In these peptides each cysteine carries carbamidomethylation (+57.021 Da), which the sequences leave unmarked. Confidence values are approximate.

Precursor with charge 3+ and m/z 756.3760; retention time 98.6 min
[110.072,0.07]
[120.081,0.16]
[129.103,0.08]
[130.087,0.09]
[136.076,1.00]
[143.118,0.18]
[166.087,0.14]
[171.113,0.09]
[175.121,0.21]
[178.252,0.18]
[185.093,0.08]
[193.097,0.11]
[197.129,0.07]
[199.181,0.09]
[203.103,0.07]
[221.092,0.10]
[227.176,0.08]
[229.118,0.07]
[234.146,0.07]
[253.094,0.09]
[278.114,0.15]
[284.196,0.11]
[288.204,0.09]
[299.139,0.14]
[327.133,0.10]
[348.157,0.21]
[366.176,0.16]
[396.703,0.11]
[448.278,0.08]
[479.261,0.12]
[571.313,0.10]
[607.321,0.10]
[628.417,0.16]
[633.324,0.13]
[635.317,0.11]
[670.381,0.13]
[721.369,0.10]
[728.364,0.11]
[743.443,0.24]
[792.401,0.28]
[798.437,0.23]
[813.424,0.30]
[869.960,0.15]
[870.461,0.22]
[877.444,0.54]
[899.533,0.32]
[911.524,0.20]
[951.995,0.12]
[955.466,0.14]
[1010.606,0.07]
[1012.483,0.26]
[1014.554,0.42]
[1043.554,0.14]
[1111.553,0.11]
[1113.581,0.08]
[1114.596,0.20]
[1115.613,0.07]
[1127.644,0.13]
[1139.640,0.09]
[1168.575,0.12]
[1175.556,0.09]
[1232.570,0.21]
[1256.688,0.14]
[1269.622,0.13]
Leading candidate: TTYYLLGSVTGPHPFPMMVR
Chance of being right: 0.90
Modified residues: none
Elemental formula: C105H159N25O27S2
Share of listed intensity explained: 37%
Backbone bonds with an ion: 10 of 19
Measured neutral mass: 2266.106 Da
Order not fixed by the main ion series: L6-G7, S8-V9, P12-H13, P14-F15, P16-V19
Assigned peaks:
| m/z | ion |
|---|---|
| 110.072 | imm H |
| 120.081 | imm F |
| 136.076 | imm Y |
| 175.121 | y1 |
| 185.093 | b2-H2O |
| 203.103 | b2 |
| 284.196 | int(LLG) |
| 348.157 | b3-H2O |
| 633.324 | y5 |
| 635.317 | y11^2+ |
| 728.364 | y13^2+ |
| 813.424 | y15^2+ |
| 869.960 | y16^2+ |
| 870.461 | y16^2+ 13C |
| 877.444 | y7 |
| 1111.553 | y9 |
| 1168.575 | y10 |
| 1269.622 | y11 |

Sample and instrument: The biological material was derived from Moorella thermoacetica ATCC 39073. The sample: strain: ATCC 39073. Proteolytic enzyme: trypsin. For these measurements the instrument was Orbitrap Fusion Lumos and fragmentation was done by HCD.